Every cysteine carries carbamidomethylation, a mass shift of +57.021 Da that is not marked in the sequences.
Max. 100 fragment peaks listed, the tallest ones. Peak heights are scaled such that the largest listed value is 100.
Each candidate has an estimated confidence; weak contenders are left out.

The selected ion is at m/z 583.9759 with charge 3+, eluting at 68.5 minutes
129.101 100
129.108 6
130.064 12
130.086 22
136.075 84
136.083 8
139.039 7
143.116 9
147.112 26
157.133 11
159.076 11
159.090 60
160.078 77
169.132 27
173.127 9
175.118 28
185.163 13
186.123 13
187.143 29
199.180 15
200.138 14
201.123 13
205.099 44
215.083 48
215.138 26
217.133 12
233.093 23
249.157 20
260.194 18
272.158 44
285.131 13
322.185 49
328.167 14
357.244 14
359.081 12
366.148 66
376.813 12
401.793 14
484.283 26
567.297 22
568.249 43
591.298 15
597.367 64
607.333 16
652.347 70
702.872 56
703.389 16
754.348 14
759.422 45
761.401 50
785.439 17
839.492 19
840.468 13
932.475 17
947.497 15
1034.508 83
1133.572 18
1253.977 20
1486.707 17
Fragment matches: 147.112 -> y1 +K; 260.194 -> y2 +L; 761.401 -> y7; 947.497 -> y8 +W; 1034.508 -> y9 +S; 1133.572 -> y10 +V; 567.297 -> y10²⁺; 652.347 -> y12²⁺ +GI; 702.872 -> y13²⁺ +T; 759.422 -> y14²⁺ +L; 233.093 -> b2 +MT; 129.101 -> y1-H2O; 130.086 -> y1-NH3; 215.083 -> b2-H2O; 328.167 -> b3-H2O; 205.099 -> a2; 272.158 -> int(LTG); 159.090 -> immonium W
Candidates:
  MTLTGIVSWGRGCALK, 99%
Mods: only the fixed ones
Elemental formula: C76H128N22O21S2
Protein: Urokinase-type plasminogen activator (PLAU, P00749)
Location: 388-403
Organism: Homo sapiens
Stretches of unproven order: M1-T2, G5-I6, G10-A14

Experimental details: The sample was taken from Homo sapiens. Urine samples processed on a 96-well MStern blot plate were analysed by proteomics to discover urinary biomarkers of ovarian cyst. Conditions of this sample: material: urine; method: MStern blot, Q Exactive, 75 min gradient, DDA. The proteins underwent trypsin digestion. Peptide fragmentation: HCD.